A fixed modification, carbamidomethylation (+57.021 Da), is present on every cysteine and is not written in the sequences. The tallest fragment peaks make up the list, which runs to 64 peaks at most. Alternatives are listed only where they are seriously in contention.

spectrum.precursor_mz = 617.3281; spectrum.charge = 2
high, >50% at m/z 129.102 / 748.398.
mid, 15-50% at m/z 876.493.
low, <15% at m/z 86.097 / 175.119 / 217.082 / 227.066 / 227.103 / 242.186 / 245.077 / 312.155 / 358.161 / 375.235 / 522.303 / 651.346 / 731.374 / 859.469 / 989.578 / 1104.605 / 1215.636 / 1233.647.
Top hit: EDIKPEFSIR - 0.99
Mods: none
Elemental formula: C55H88N14O18
Monoisotopic mass: 1232.6401 Da
Bond coverage: 8 of 9
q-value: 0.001
Observed mass: 1232.642 Da
Specificity: one end was not made by the enzyme
What each peak is: {"175.12": "y1", "375.24": "y3", "522.30": "y4", "651.35": "y5", "748.40": "y6", "876.49": "y7", "989.58": "y8", "1104.61": "y9", "245.08": "b2", "358.16": "b3", "731.37": "y6-NH3", "859.47": "y7-NH3", "227.07": "b2-H2O", "217.08": "a2", "1233.65": "precursor", "227.10": "internal-PE", "242.19": "internal-IK", "86.10": "Imm-L/I"}

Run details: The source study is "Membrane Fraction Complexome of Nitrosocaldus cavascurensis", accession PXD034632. The sample comes from Candidatus Nitrosocaldus cavascurensis. Digest: trypsin. Which instrument? Q Exactive HF. Where isotope peaks gave a fragment's charge, it was converted to its singly charged m/z.